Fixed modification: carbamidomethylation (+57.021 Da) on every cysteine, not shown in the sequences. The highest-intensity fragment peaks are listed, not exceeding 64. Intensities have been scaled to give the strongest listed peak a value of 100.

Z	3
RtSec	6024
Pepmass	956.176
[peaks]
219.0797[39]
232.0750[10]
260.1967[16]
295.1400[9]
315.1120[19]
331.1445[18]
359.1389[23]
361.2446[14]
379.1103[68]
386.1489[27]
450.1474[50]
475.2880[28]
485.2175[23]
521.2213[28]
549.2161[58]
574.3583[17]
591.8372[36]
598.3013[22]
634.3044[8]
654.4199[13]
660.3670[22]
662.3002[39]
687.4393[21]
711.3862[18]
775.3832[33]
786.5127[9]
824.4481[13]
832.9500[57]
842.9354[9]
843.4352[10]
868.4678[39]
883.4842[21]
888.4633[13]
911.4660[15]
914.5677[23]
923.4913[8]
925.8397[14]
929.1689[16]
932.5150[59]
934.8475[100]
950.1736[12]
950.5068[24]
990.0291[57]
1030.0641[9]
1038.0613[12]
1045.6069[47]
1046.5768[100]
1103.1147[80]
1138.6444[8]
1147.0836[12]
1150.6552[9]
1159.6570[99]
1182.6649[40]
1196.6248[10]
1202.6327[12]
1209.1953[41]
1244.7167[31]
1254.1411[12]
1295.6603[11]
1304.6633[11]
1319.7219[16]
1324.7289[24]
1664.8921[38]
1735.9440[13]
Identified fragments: no ion series assigned
Assignment: none found
Measured neutral mass: 2865.506 Da

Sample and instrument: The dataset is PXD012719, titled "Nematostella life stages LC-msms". Organism of origin: Nematostella vectensis. Enzyme used for proteolysis: trypsin. Fragment spectra were generated by HCD and measured on Q Exactive.